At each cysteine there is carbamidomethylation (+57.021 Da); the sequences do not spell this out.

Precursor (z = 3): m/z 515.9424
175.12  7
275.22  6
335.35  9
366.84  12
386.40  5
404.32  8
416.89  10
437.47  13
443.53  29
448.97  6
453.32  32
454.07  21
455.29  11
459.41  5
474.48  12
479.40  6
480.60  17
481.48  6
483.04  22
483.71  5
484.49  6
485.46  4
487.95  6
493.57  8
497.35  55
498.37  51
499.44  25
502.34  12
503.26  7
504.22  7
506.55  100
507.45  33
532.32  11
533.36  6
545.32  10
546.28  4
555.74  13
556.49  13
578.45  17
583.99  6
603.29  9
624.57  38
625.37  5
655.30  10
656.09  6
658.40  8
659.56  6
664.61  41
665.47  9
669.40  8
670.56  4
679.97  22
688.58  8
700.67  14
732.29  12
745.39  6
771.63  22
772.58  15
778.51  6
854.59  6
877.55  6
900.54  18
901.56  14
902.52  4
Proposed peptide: VAQHLTGAVHGDNVK
Probability correct: 99%
Other candidates: none in contention
Modifications: none | Mass error: -0.4 ppm | Protein: Ectopic P granules protein 5 homolog (Epg5, Q80TA9) | Position in protein: 1101-1115 | Measured neutral mass: 1544.805 Da | Order not fixed by the main ion series: L5-T6, G7-A8, G11-V14
Fragment ions:
y(5) 532.32
y(6) 669.40
y(6)^2 335.35
y(9)^2 448.97
y(11)^2 555.74
y(12)^2 624.57
y(12)^3 416.89
y(13)^2 688.58
y(14)^3 483.04
b(8) 778.51
b(9) 877.55
b(14)^2 700.67
y(6) 13C 670.56

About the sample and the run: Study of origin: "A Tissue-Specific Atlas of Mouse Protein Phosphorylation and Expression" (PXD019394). The biological material was derived from Mus musculus. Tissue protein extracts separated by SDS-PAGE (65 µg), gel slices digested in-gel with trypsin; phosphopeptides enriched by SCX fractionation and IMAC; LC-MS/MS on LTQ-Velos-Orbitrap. Sample details: run type: fraction series; material: brain; extract: whole proteome, in-gel tryptic digest; fraction: 2. Proteolysis was carried out with trypsin. Fragmentation = CID. Low-resolution MS/MS; allow 0.5 m/z on fragment masses.